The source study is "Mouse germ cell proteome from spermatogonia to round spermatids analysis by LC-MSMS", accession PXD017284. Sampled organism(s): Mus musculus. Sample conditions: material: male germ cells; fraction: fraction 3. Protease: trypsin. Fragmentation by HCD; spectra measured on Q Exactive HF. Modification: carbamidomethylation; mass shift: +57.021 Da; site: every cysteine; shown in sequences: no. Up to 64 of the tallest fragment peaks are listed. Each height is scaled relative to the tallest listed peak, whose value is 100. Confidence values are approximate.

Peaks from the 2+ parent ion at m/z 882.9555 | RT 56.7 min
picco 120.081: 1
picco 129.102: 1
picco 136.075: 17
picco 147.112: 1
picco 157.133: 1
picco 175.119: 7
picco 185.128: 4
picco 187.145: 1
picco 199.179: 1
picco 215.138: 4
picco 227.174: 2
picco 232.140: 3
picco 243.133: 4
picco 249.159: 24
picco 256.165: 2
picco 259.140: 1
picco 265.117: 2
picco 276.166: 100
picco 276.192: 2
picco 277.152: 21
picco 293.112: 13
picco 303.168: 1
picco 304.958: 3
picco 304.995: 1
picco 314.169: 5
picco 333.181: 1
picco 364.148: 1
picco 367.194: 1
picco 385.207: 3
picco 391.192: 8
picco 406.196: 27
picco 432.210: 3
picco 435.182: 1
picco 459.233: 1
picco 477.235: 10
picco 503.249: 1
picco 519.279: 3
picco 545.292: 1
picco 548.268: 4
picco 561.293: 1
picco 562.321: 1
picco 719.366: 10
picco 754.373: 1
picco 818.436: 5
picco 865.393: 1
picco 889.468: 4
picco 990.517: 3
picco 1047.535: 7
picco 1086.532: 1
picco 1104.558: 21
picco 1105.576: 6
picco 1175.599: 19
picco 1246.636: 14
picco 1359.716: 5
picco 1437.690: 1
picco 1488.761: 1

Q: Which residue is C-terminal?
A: Arginine, written R.

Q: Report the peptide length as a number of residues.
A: Peptide length = 18 residues.

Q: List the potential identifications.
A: IYELAAGGTAVGTGLN(deam)TR, firm

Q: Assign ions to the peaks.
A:
mz,ion
175.119,y1 +R
276.166,y2 +T
391.192,y3 +N(deam)
561.293,y5 +GL
719.366,y7 +GT
818.436,y8 +V
889.468,y9 +A
990.517,y10 +T
1047.535,y11 +G
1104.558,y12 +G
1175.599,y13 +A
1246.636,y14 +A
1359.716,y15 +L
1488.761,y16 +E
277.152,b2 +IY
406.196,b3 +E
519.279,b4 +L
259.140,b2-H2O
249.159,a2
157.133,int(LA-CO)
185.128,int(LA)
215.138,int(EL-CO)
243.133,int(EL)
256.165,int(LAA)
265.117,int(YE-CO)
293.112,int(YE)
314.169,int(ELA)
385.207,int(ELAA)
477.235,int(YELA)
136.075,imm Y

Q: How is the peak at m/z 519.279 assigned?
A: m/z 519.279 is b4: the first 4 residues (IYEL), charge 1+.

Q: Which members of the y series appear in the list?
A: y1, y2, y3, y5, y7, y8, y9, y10, y11, y12, y13, y14, y15 and y16.

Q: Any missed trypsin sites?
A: No missed cleavages.

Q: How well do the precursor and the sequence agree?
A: The calculated m/z equals 882.9600; accordingly, the error equals -5.1 ppm.